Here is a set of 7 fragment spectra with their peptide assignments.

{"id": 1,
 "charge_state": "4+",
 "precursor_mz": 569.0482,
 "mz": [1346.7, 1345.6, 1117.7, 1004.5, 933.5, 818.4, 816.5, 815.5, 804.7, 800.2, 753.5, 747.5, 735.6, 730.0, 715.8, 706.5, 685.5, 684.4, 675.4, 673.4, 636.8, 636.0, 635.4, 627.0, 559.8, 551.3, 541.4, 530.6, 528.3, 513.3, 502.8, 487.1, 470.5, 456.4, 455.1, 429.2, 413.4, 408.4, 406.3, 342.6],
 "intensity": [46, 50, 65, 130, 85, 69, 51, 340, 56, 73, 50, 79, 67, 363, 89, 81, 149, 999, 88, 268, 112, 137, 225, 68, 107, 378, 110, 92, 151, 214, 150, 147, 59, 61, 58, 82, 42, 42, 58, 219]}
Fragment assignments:
  684.4 y6
  815.5 y7
  408.4 y7^2+
  635.4 y11^2+
  735.6 y13^2+
  800.2 y14^2+
  429.2 b4
  528.3 b5
  675.4 b6
  933.5 b8
  1004.5 b9
  502.8 b9^2+
  1117.7 b10
  1345.6 b12
  673.4 b12^2+
  730.0 b13^2+
  470.5 y4-18
  685.5 y6 isotope
  816.5 y7 isotope
  1346.7 b12 isotope
Suggested sequence: DALEVFEEAINNIMPVLEVK
Match confidence: 99%

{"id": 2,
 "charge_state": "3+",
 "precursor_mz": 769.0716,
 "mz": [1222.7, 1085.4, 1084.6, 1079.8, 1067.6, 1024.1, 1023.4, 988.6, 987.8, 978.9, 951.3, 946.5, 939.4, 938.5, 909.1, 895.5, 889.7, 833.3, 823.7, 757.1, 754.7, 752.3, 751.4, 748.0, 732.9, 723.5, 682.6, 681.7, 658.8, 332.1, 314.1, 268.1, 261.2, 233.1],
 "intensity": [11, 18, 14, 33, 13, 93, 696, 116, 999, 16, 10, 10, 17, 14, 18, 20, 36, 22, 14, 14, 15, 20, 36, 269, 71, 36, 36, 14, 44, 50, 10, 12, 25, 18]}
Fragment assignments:
  1222.7 y11
  833.3 y15^2+
  889.7 y16^2+
  987.8 y18^2+
  658.8 y18^3+
  682.6 y19^3+
  261.2 b2
  332.1 b3
  1023.4 y19^2+ or b19^2+
Suggested sequence: M[+15.9949]IAPVLEELAADYEGKADILK
Match confidence: 90%

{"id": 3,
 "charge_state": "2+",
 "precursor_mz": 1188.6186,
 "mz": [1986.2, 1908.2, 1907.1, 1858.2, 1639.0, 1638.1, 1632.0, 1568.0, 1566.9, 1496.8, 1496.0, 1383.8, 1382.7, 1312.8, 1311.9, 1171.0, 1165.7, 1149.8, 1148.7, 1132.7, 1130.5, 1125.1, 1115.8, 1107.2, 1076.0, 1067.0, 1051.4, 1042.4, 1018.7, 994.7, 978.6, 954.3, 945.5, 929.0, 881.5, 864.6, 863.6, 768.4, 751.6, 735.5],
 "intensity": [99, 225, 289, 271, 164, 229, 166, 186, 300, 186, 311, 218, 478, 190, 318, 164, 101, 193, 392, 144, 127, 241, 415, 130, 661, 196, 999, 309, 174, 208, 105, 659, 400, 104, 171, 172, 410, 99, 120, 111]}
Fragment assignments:
  735.5 y6
  863.6 y7
  978.6 y8
  1148.7 y10
  1311.9 y11
  1382.7 y12
  1496.0 y13
  1566.9 y14
  1638.1 y15
  1907.1 y18
  954.3 y18^2+
  1018.7 y19^2+
  1076.0 y20^2+
  881.5 b9
  994.7 b10
  1858.2 b18
  1986.2 b19
  1051.4 b20^2+
  1115.8 b21^2+
  1149.8 y10 isotope
  1312.8 y11 isotope
  1383.8 y12 isotope
  1496.8 y13 isotope
  1568.0 y14 isotope
  1639.0 y15 isotope
  1908.2 y18 isotope
Suggested sequence: IINEPTAAALAYGLDKTDKDEK
Match confidence: 99%

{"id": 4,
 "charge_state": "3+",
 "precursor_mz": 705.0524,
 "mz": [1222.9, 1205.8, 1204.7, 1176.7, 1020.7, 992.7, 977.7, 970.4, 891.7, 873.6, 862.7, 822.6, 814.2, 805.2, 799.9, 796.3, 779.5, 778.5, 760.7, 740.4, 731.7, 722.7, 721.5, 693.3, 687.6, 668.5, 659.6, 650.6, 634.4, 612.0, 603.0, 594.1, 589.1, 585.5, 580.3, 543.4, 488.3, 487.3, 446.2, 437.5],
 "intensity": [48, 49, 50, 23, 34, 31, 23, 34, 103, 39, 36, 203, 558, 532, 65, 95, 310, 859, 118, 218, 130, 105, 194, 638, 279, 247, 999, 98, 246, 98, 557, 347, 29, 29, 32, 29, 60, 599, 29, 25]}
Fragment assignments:
  487.3 y4
  634.4 y5
  721.5 y6
  778.5 y7
  446.2 y8^2+
  992.7 y9
  760.7 y14^2+
  822.6 b7
  1020.7 b9
  1222.9 b11
  612.0 b11^2+
  668.5 b12^2+
  740.4 b14^2+
  814.2 b15^2+
  862.7 b16^2+
  873.6 y8-18
  1176.7 y11-18
  589.1 y11-18^2+
  799.9 y15-18^2+
  1204.7 b11-18
  603.0 b11-18^2+
  659.6 b12-18^2+
  731.7 b14-18^2+
  805.2 b15-18^2+
  891.7 y8 or a8
  488.3 y4 isotope
  779.5 y7 isotope
Suggested sequence: RLNLPDLPTTTIGSFPQSR
Match confidence: 99%

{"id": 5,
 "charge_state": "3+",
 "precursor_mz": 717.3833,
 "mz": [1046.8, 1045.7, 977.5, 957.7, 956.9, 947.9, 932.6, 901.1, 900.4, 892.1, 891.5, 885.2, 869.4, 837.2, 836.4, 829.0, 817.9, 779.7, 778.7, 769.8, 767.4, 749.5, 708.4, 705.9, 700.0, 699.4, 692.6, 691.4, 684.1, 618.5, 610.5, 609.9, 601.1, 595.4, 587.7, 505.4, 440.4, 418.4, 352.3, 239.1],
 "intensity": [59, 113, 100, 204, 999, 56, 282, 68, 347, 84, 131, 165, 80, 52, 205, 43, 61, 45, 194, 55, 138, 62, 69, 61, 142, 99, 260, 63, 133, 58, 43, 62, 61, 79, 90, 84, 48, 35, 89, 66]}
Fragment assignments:
  418.4 y3
  505.4 y4
  618.5 y5
  932.6 y8
  1045.7 y9
  587.7 y10^2+
  692.6 y12^2+
  778.7 y14^2+
  836.4 y15^2+
  900.4 y16^2+
  956.9 y17^2+
  239.1 b2
  352.3 b3
  595.4 b5
  767.4 b7
  977.5 b9
  609.9 b11^2+
  749.5 b7-18
  684.1 y18^3+ or y12-17^2+
  1046.8 y9 isotope
Suggested sequence: THLQDATPIKLGQEISGWR
Match confidence: 99%

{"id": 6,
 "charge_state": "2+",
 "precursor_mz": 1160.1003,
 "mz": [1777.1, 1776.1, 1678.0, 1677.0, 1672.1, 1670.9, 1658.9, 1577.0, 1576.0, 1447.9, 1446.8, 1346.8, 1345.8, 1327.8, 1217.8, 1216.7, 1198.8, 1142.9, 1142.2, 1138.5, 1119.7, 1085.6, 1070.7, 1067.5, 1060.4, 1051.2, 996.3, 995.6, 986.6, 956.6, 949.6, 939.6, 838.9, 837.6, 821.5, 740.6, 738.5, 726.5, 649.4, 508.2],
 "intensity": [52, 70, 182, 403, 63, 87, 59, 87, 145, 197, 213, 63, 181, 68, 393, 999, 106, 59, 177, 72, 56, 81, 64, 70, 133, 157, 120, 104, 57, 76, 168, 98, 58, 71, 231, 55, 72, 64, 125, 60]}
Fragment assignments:
  649.4 y7
  821.5 y9
  949.6 y10
  1119.7 y12
  1216.7 y13
  1345.8 y14
  1446.8 y15
  1576.0 y16
  1677.0 y17
  838.9 y17^2+
  1776.1 y18
  995.6 y20^2+
  1060.4 y21^2+
  1670.9 b16
  1198.8 y13-18
  1327.8 y14-18
  1658.9 y17-18
  986.6 y20-18^2+
  1051.2 y21-18^2+
  726.5 b7-18
  956.6 b9-18
  1085.6 b10-18
  1217.8 y13 isotope
  1346.8 y14 isotope
  1447.9 y15 isotope
  1577.0 y16 isotope
  1672.1 b16 isotope
  1678.0 y17 isotope
  1777.1 y18 isotope
Suggested sequence: TVELTVTETEPGIKGDTATGATK
Match confidence: 99%

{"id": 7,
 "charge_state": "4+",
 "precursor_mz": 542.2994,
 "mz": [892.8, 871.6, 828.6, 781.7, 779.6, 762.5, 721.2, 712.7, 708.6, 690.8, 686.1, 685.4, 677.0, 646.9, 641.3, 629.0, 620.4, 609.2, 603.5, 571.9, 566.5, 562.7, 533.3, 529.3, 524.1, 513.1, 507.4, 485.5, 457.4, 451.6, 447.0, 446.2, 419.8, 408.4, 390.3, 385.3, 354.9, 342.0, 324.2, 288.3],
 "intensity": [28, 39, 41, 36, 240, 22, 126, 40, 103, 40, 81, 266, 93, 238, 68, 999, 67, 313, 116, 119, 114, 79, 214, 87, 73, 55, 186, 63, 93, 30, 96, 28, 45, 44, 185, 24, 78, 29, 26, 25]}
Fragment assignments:
  828.6 y7
  507.4 y9^2+
  571.9 y10^2+
  629.0 y11^2+
  685.4 y12^2+
  457.4 y12^3+
  721.2 y13^2+
  566.5 y15^3+
  609.2 y16^3+
  646.9 y17^3+
  342.0 b3
  324.2 b3-18
  447.0 b12^3+ or b8-18^2+
Suggested sequence: EVLKQQALNEGKPENIVEK
Match confidence: 99%

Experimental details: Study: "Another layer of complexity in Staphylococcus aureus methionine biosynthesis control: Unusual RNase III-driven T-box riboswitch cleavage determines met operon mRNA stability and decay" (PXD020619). Biological source: Staphylococcus aureus subsp. aureus str. Newman. Proteolysis was carried out with trypsin. Fragment m/z values are accurate only to about 0.5.